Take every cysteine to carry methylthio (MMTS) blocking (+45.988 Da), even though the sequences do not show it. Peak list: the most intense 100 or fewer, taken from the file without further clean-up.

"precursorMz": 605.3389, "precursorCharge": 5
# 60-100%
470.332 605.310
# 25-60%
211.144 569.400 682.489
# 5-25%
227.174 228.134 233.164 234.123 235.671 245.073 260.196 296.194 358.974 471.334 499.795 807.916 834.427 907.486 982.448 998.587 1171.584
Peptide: LNDEEIKKPTDGKPVVVAYDELVPLIK
Conf.: 60%
Also possible: anything else (confidence 40%)
Observed mass: 3021.658 Da
Assignments: 211.144 int. PL, 227.174 int. LI, 228.134 b2, 235.671 y4²⁺, 260.196 y2, 296.194 int. PVV, 470.332 y4, 471.334 y4 13C, 569.400 y5, 682.489 y6

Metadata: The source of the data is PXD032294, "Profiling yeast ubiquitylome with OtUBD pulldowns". The sample is from Saccharomyces cerevisiae. Sample details: material: whole cell lysate, affinity pulldown eluate; medium: YPD; time: mid-exponential phase. The digestion used trypsin. Mass spectrometer: Q Exactive.